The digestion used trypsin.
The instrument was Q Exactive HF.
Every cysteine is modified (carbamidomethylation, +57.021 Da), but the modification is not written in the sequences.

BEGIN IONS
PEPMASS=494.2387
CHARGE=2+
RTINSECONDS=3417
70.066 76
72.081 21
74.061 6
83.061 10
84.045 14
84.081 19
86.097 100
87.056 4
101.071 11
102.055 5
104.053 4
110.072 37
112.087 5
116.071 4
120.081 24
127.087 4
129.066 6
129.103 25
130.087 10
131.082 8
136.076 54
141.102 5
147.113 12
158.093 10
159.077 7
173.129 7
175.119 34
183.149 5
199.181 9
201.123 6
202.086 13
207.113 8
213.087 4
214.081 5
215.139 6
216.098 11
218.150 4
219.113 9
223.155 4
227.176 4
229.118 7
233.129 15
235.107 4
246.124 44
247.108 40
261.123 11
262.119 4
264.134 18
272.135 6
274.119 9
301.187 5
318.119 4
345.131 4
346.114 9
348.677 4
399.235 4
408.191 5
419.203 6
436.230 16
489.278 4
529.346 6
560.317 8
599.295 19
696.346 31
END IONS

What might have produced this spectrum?
1) QYPYFNR - high

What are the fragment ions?
70.066  Imm-P
84.045  Imm-Q-NH3
87.056  Imm-N
101.071  a1
112.087  Imm-R-NH3
120.081  Imm-F
136.076  Imm-Y
158.093  y1-NH3
175.119  y1
264.134  a2
272.135  y2-NH3
274.119  b2-H2O
348.677  y5²⁺
408.191  internal-PYF
419.203  y3-NH3
436.230  y3
599.295  y4
696.346  y5